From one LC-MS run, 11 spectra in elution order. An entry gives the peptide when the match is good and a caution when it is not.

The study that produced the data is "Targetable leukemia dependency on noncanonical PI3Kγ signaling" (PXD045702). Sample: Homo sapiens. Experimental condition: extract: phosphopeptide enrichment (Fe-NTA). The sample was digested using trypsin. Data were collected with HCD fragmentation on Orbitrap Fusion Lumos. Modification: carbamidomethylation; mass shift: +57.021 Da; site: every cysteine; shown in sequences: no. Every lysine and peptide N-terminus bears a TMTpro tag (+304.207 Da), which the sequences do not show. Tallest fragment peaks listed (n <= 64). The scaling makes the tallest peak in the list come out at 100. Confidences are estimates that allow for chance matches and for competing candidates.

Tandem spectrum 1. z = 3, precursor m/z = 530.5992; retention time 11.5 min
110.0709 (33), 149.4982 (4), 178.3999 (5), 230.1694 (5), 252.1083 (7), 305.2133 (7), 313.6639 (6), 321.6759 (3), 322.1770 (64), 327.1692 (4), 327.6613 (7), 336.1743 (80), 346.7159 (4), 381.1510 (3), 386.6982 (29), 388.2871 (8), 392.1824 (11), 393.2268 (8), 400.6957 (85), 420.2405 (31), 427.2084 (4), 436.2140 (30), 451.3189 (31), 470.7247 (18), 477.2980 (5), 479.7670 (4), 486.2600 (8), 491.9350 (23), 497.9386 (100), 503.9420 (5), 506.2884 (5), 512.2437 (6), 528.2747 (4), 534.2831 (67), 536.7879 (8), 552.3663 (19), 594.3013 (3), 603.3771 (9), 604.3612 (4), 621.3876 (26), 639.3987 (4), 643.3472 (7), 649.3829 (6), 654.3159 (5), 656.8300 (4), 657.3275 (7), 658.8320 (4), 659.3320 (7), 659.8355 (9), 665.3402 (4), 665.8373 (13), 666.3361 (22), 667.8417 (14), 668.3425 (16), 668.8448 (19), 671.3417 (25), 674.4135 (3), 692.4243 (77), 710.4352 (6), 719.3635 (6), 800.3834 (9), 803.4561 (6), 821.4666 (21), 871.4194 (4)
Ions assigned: 451.32 -> y1 +K, 552.37 -> y2 +T, 719.36 -> y3 +S(+79.97), 420.24 -> b1 +D, 534.28 -> b2 +N, 671.34 -> b3 +H, 336.17 -> b3^2, 800.38 -> b4 +E, 400.70 -> b4^2, 871.42 -> b5 +A, 436.21 -> b5^2, 621.39 -> y3-H3PO4, 692.42 -> y4-H3PO4, 346.72 -> y4-H3PO4^2, 386.70 -> y4-H2O^2, 821.47 -> y5-H3PO4, 479.77 -> y6-H3PO4^2, 536.79 -> y7-H3PO4^2, 654.32 -> b3-NH3, 327.17 -> b3-H2O^2, 327.66 -> b3-NH3^2, 392.18 -> b4-NH3^2, 427.21 -> b5-H2O^2, 470.72 -> b6-H3PO4^2, 506.29 -> a2, 643.35 -> a3, 497.94 -> prec-H3PO4^3, 252.11 -> NH internal, 381.15 -> NHE internal, 110.07 -> immonium H, 305.21 -> intact tag
Putative peptide: DNHEAS(+79.97)TK
Reliability: confident

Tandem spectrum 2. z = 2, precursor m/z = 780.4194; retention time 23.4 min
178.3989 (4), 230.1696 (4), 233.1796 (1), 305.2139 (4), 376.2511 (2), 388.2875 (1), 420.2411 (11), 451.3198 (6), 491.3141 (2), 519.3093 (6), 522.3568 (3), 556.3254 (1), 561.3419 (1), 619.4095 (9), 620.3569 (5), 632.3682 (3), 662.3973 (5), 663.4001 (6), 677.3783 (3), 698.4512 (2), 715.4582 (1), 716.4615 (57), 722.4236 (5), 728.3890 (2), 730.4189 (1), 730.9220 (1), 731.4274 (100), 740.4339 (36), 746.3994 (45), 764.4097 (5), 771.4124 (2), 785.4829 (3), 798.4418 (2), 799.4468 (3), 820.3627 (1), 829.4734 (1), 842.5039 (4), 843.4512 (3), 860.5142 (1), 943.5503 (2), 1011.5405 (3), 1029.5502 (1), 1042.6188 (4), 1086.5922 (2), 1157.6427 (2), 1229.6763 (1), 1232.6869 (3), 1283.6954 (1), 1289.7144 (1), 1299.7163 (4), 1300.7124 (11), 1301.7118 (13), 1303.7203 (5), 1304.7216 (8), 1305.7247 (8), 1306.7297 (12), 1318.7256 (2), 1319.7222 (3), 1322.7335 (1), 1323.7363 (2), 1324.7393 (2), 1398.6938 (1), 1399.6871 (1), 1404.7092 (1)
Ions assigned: 451.32 -> y1 +K, 522.36 -> y2 +A, 619.41 -> y3 +P, 716.46 -> y4 +P, 420.24 -> b1 +D, 519.31 -> b2 +V, 620.36 -> b3 +T, 677.38 -> b4 +G, 698.45 -> y4-H2O, 785.48 -> y5-H3PO4, 842.50 -> y6-H3PO4, 943.55 -> y7-H3PO4, 1042.62 -> y8-H3PO4, 746.40 -> b5-H3PO4, 843.45 -> b6-H3PO4, 1011.54 -> b8-H3PO4, 491.31 -> a2, 731.43 -> prec-H3PO4^2, 771.41 -> prec-H2O^2, 305.21 -> intact tag
Putative peptide: DVTGS(+79.97)PPAK
Reliability: confident

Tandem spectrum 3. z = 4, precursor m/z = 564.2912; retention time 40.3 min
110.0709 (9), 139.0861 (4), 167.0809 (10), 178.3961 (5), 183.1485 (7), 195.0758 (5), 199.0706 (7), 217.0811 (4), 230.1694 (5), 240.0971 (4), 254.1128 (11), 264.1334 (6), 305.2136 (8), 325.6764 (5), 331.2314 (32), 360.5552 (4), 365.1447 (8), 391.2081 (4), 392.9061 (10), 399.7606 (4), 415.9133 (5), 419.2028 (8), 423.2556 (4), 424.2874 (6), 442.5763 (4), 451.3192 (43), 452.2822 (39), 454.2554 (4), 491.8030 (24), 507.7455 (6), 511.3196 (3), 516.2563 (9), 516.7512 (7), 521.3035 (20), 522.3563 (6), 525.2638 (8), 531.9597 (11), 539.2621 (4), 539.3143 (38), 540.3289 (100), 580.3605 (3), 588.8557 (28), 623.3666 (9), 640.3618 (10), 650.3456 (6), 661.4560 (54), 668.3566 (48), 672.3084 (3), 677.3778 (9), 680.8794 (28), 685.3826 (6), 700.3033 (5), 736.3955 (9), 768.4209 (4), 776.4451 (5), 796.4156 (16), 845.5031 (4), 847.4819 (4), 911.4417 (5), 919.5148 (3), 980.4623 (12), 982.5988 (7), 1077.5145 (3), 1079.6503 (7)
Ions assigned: 451.32 -> y1 +K, 661.46 -> y3 +PL, 331.23 -> y3^2, 399.76 -> y4^2 +H, 982.60 -> y6 +PS, 491.80 -> y6^2, 1079.65 -> y7 +P, 540.33 -> y7^2, 360.56 -> y7^3, 588.86 -> y8^2 +P, 392.91 -> y8^3, 452.28 -> b1 +F, 539.31 -> b2 +S, 668.36 -> b3 +E, 796.42 -> b4 +Q, 911.44 -> b5 +D, 623.37 -> y9-H3PO4^2, 680.88 -> y10-H3PO4^2, 521.30 -> b2-H2O, 650.35 -> b3-H2O, 980.46 -> b6-H3PO4, 1077.51 -> b7-H3PO4, 424.29 -> a1, 511.32 -> a2, 640.36 -> a3, 768.42 -> a4, 199.07 -> SE-H2O internal, 217.08 -> SE internal, 419.20 -> PPSH internal, 516.26 -> PPPSH internal, 110.07 -> immonium H, 305.21 -> intact tag
Putative peptide: FSEQDS(+79.97)PPPSHPLK
Reliability: confident

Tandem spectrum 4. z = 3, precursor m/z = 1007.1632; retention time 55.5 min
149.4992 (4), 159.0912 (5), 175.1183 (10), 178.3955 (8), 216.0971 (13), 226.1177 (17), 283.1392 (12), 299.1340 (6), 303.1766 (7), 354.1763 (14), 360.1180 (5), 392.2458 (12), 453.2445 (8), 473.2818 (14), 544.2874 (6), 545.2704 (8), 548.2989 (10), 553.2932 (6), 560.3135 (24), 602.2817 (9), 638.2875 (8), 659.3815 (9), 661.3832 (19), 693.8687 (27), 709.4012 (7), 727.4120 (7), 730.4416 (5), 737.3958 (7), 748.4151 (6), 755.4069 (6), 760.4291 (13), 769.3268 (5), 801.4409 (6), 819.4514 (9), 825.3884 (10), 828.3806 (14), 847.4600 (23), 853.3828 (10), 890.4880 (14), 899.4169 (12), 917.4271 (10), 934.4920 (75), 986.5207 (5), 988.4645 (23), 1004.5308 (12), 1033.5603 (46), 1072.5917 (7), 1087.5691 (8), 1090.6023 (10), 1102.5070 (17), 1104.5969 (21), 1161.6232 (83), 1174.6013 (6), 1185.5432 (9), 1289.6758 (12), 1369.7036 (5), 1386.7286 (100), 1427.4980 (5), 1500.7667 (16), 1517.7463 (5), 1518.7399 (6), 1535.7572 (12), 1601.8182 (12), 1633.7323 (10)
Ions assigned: 175.12 -> y1 +R, 303.18 -> y2 +Q, 473.28 -> y4 +GL, 560.31 -> y5 +S, 659.38 -> y6 +V, 760.43 -> y7 +T, 847.46 -> y8 +S, 934.49 -> y9 +S, 1033.56 -> y10 +V, 1104.60 -> y11 +A, 1161.62 -> y12 +G, 1289.68 -> y13 +Q, 1386.73 -> y14 +P, 693.87 -> y14^2, 1500.77 -> y15 +N, 1601.82 -> y16 +T, 392.25 -> b1 +S, 917.43 -> b6, 988.46 -> b7 +A, 1102.51 -> b8 +N, 1633.73 -> b13, 1087.57 -> y11-NH3, 544.29 -> y11-NH3^2, 1369.70 -> y14-NH3, 548.30 -> b3-H3PO4, 661.38 -> b4-H3PO4, 748.42 -> b5-H3PO4, 828.38 -> b5-H2O, 819.45 -> b6-H3PO4, 899.42 -> b6-H2O, 890.49 -> b7-H3PO4, 1004.53 -> b8-H3PO4, 1185.54 -> b9-H2O, 1535.76 -> b13-H3PO4, 216.10 -> NT internal, 226.12 -> PQ internal, 283.14 -> PQG internal, 354.18 -> PQGA internal, 453.24 -> PQGAV internal
Putative peptide: SSS(+79.97)LSAANTSQTNPQGAVSSTVSGLQR
Reliability: possible
Not ruled out: SS(+79.97)SLSAANTSQTNPQGAVSSTVSGLQR (unlikely)
Positional isomers that this scan does not fully resolve.

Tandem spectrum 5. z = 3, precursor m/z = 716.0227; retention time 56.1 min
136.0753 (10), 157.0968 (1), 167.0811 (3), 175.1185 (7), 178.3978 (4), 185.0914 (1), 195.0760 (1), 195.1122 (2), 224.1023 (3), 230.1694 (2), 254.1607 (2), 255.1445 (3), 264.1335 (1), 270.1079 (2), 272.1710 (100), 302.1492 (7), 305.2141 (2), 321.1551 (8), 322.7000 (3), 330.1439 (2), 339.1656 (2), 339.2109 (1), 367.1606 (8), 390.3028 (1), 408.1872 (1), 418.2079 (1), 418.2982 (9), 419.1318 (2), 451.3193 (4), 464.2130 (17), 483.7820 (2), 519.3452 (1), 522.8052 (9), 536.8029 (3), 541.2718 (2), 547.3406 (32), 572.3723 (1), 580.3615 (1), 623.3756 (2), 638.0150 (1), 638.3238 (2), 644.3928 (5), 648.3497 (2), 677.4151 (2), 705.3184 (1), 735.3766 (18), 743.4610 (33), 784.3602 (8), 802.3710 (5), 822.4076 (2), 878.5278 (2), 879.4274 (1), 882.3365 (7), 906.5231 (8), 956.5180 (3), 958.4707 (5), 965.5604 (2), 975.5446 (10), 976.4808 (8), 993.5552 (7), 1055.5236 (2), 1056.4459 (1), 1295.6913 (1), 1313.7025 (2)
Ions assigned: 175.12 -> y1 +R, 272.17 -> y2 +P, 541.27 -> y5 +PGD, 638.32 -> y6 +P, 735.38 -> y7 +P, 822.41 -> y8 +S, 879.43 -> y9 +G, 976.48 -> y10 +P, 418.30 -> b1 +L, 547.34 -> b2 +E, 644.39 -> b3 +P, 743.46 -> b4 +V, 906.52 -> b5 +Y, 254.16 -> y2-H2O, 255.14 -> y2-NH3, 958.47 -> y10-H2O, 975.54 -> b6-H3PO4, 1313.70 -> b10-H3PO4, 390.30 -> a1, 519.35 -> a2, 878.53 -> a5, 157.10 -> SP-CO internal, 167.08 -> SP-H2O internal, 185.09 -> SP internal, 195.11 -> PP internal, 270.11 -> PGD internal, 339.17 -> PPGS internal, 367.16 -> PPGD internal, 419.13 -> S(+79.97)PPG internal, 464.21 -> PPPGD internal, 136.08 -> immonium Y, 305.21 -> intact tag
Putative peptide: LEPVYS(+79.97)PPGSPPPGDPR
Reliability: probable

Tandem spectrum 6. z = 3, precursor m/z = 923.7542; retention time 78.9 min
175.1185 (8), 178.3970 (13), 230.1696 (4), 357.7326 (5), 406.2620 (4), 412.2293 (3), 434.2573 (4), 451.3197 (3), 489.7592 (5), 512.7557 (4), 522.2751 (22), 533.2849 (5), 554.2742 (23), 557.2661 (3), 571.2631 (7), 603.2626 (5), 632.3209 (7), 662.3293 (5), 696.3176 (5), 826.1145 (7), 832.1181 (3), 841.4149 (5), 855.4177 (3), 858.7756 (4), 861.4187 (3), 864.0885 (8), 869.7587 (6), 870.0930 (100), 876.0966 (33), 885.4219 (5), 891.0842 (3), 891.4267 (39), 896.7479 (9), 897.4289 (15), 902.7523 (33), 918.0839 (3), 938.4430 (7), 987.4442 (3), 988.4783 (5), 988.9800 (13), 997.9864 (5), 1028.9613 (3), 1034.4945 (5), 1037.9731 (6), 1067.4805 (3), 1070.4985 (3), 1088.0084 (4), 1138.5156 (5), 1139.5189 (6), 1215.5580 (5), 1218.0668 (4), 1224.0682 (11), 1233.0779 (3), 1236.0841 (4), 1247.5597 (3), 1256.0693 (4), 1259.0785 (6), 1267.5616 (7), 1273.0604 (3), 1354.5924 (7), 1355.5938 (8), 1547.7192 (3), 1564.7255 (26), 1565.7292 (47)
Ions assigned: 175.12 -> y1 +R, 533.28 -> y4 +IMN, 662.33 -> y5 +E, 938.44 -> y7 +FE, 1067.48 -> y8 +E, 1138.52 -> y9 +A, 1267.56 -> y10 +E, 1354.59 -> y11 +S, 1564.73 -> y13 +PL, 434.26 -> b1 +E, 696.32 -> b3 +M(+15.99)D, 512.76 -> b6^2 +TAR, 603.26 -> b7^2 +T(+79.97), 988.48 -> y17-H3PO4^2, 1028.96 -> y17-NH3^2, 632.32 -> b3-CH4SO, 554.27 -> b7-H3PO4^2, 406.26 -> a1, 891.08 -> prec-H3PO4^3, 918.08 -> prec-NH3^3, 1139.52 -> y9 13C, 1355.59 -> y11 13C, 1565.73 -> y13 13C
Putative peptide: EM(+15.99)DTART(+79.97)PLSEAEFEEIMNR
Reliability: probable

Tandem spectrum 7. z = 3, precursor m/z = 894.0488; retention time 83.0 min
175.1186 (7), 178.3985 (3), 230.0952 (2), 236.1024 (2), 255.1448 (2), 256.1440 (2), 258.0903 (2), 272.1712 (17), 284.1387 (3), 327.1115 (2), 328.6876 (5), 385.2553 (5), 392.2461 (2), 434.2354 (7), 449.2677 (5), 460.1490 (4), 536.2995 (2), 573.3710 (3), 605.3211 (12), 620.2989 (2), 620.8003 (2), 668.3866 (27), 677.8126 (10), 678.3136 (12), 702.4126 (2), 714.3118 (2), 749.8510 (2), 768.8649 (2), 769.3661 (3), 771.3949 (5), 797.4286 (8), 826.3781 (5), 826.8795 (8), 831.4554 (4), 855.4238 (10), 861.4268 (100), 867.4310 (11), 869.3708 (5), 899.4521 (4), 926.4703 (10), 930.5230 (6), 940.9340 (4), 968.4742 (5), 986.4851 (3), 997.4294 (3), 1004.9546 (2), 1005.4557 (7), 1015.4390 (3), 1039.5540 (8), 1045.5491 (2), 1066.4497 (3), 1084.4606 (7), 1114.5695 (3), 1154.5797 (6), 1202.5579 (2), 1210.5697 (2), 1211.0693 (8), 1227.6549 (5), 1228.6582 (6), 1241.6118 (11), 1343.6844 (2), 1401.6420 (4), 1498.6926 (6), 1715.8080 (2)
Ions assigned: 175.12 -> y1 +R, 272.17 -> y2 +P, 385.26 -> y3 +L, 668.39 -> y5 +PW, 797.43 -> y6 +E, 926.47 -> y7 +E, 1039.55 -> y8 +L, 1154.58 -> y9 +D, 1241.61 -> y10 +S, 1401.64 -> y11 +C, 1498.69 -> y12 +P, 749.85 -> y12^2, 392.25 -> b1 +S, 449.27 -> b2 +G, 536.30 -> b3 +S, 1015.44 -> b7, 255.14 -> y2-NH3, 605.32 -> b4-H3PO4, 869.37 -> b6-H2O, 997.43 -> b7-H2O, 1084.46 -> b8-H3PO4, 460.15 -> PCSD internal
Putative peptide: SGSS(+79.97)PSQS(+79.97)PCSDLEEPWLPR
Reliability: likely
Not ruled out: SGSS(+79.97)PS(+79.97)QSPCSDLEEPWLPR (unlikely)
Positional isomers that this scan does not fully resolve.

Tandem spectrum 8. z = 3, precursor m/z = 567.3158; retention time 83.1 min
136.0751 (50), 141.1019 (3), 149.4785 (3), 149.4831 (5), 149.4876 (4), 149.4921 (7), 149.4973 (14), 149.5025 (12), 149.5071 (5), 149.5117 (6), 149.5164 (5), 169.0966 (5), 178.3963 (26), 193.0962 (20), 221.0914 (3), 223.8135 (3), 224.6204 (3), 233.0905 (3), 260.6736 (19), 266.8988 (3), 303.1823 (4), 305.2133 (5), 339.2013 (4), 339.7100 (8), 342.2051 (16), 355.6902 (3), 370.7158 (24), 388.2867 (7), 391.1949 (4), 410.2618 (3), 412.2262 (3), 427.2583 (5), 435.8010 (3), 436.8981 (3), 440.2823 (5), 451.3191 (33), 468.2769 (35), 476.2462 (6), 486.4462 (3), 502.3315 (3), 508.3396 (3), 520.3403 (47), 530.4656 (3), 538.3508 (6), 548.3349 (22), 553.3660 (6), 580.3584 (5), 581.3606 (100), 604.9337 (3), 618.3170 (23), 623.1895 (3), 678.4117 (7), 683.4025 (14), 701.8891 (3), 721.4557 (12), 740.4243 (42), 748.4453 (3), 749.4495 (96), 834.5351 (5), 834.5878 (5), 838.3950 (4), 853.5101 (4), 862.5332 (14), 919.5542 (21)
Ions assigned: 451.32 -> y1 +K, 618.32 -> y2 +S(+79.97), 391.19 -> y3^2 +Y, 838.40 -> y4 +G, 476.25 -> y5^2 +L, 468.28 -> b1 +Y, 581.36 -> b2 +L, 678.41 -> b3 +P, 749.45 -> b4 +A, 862.53 -> b5 +L, 919.55 -> b6 +G, 520.34 -> y2-H3PO4, 260.67 -> y2-H3PO4^2, 683.40 -> y3-H3PO4, 342.21 -> y3-H3PO4^2, 740.42 -> y4-H3PO4, 370.72 -> y4-H3PO4^2, 853.51 -> y5-H3PO4, 427.26 -> y5-H3PO4^2, 440.28 -> a1, 553.37 -> a2, 721.46 -> a4, 834.54 -> a5, 141.10 -> PA-CO internal, 169.10 -> PA internal, 193.10 -> GY-CO internal, 221.09 -> GY internal, 339.20 -> PALG internal, 136.08 -> immonium Y, 305.21 -> intact tag
Putative peptide: YLPALGYS(+79.97)K
Reliability: confident

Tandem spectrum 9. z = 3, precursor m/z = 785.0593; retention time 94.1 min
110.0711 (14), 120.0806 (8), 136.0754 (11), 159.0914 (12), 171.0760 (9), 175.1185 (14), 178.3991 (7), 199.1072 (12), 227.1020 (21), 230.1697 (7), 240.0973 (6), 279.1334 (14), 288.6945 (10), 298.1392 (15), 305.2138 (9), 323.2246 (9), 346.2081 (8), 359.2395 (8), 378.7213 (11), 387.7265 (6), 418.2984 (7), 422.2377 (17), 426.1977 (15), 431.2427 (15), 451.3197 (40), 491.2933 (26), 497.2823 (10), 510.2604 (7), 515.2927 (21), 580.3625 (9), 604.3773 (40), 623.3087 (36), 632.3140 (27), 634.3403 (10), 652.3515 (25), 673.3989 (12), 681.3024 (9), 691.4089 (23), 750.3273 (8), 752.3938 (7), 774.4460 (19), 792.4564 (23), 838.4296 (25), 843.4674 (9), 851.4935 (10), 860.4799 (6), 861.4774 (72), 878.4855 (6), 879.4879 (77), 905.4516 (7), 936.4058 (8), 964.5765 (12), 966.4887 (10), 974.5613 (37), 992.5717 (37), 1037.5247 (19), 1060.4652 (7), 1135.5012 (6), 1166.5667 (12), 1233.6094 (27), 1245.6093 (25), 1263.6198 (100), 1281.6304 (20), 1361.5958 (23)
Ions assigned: 175.12 -> y1 +R, 359.24 -> y3 +LA, 750.33 -> y6 +HSS(+79.97), 936.41 -> y7 +W, 1135.50 -> y9 +AQ, 1361.60 -> y11 +PE, 681.30 -> y11^2, 491.29 -> b1 +W, 604.38 -> b2 +L, 691.41 -> b3 +S, 792.46 -> b4 +T, 879.49 -> b5 +S, 992.57 -> b6 +I, 515.29 -> y5-H3PO4, 652.35 -> y6-H3PO4, 838.43 -> y7-H3PO4, 966.49 -> y8-H3PO4, 1037.52 -> y9-H3PO4, 1166.57 -> y10-H3PO4, 1263.62 -> y11-H3PO4, 632.31 -> y11-H3PO4^2, 673.40 -> b3-H2O, 774.45 -> b4-H2O, 861.48 -> b5-H2O, 974.56 -> b6-H2O, 851.49 -> a5, 964.58 -> a6, 752.39 -> prec-H3PO4^3, 199.11 -> PE-CO internal, 227.10 -> PE internal, 298.14 -> PEA internal, 426.20 -> PEAQ internal, 110.07 -> immonium H, 159.09 -> immonium W, 305.21 -> intact tag
Putative peptide: WLSTSIPEAQWHSS(+79.97)LAR
Reliability: possible
Not ruled out: WLSTSIPEAQWHS(+79.97)SLAR (possible)
Positional isomers that this scan does not fully resolve.

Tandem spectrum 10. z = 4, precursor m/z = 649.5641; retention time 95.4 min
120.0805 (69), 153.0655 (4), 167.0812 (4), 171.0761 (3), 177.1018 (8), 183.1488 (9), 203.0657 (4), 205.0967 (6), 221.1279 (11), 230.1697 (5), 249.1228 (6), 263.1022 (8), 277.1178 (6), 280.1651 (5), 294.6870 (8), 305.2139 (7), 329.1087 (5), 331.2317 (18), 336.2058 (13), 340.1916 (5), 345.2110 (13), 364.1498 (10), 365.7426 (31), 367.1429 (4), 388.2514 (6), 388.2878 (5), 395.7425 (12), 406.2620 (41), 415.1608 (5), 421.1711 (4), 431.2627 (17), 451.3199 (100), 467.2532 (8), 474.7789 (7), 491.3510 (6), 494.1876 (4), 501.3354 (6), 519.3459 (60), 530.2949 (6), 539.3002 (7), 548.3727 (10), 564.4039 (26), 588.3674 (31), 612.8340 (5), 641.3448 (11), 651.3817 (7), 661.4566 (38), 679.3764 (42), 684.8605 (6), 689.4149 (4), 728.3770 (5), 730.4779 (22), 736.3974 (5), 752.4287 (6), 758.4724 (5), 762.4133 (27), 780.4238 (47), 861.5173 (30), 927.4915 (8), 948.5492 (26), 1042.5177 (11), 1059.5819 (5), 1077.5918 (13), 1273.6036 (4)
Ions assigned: 451.32 -> y1 +K, 564.40 -> y2 +I, 661.46 -> y3 +P, 331.23 -> y3^2, 406.26 -> b1 +T, 519.35 -> b2 +I, 679.38 -> b3 +C, 780.42 -> b4 +T, 927.49 -> b5 +F, 1042.52 -> b6 +D, 1273.60 -> b9 +SSG, 730.48 -> y4-H3PO4, 365.74 -> y4-H3PO4^2, 861.52 -> y5-H3PO4, 431.26 -> y5-H3PO4^2, 948.55 -> y6-H3PO4, 474.78 -> y6-H3PO4^2, 1077.59 -> y7-H3PO4, 539.30 -> y7-H3PO4^2, 612.83 -> y8-H3PO4^2, 641.34 -> y9-H3PO4^2, 684.86 -> y10-H3PO4^2, 728.38 -> y11-H3PO4^2, 501.34 -> b2-H2O, 762.41 -> b4-H2O, 491.35 -> a2, 651.38 -> a3, 752.43 -> a4, 177.10 -> GF-CO internal, 203.07 -> DS internal, 205.10 -> GF internal, 221.13 -> TF-CO internal, 249.12 -> TF internal, 263.10 -> FD internal, 277.12 -> FE internal, 364.15 -> TFD internal, 421.17 -> SGFE internal, 120.08 -> immonium F, 305.21 -> intact tag
Putative peptide: TICTFDSSGFESMS(+79.97)PIK
Reliability: confident

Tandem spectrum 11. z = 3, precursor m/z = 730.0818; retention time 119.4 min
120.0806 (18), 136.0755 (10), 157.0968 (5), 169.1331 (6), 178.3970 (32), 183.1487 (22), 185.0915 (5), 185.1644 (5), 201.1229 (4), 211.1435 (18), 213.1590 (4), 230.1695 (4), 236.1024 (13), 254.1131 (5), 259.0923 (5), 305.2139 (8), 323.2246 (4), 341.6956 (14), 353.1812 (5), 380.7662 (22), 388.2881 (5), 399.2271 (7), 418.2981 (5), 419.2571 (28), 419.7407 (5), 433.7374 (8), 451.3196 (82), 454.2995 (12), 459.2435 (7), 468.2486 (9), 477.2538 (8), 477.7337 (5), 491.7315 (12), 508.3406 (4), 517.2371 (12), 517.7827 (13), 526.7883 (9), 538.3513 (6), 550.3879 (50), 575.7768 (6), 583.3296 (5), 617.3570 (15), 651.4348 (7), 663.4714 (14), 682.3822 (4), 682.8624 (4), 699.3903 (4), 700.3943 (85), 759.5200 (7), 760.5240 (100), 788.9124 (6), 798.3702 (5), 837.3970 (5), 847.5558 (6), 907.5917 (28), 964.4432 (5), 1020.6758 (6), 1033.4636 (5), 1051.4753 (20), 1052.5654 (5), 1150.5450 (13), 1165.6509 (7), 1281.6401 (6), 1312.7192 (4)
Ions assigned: 451.32 -> y1 +K, 550.39 -> y2 +V, 663.47 -> y3 +L, 760.52 -> y4 +P, 380.77 -> y4^2, 907.59 -> y5 +F, 454.30 -> y5^2, 1020.68 -> y6 +I, 419.26 -> b1 +N, 617.36 -> b3 +PT, 798.37 -> b4 +T(+79.97), 1281.64 -> b9, 700.39 -> b4-H3PO4, 964.44 -> b6-H2O, 1051.48 -> b7-H2O, 1150.55 -> b8-H2O, 157.10 -> PS-CO internal, 183.15 -> PL-CO internal, 185.09 -> PS internal, 185.16 -> VI-CO internal, 211.14 -> PL internal, 213.16 -> VI internal, 120.08 -> immonium F, 305.21 -> intact tag
Putative peptide: NPTT(+79.97)PSSVIFPLVK
Reliability: confident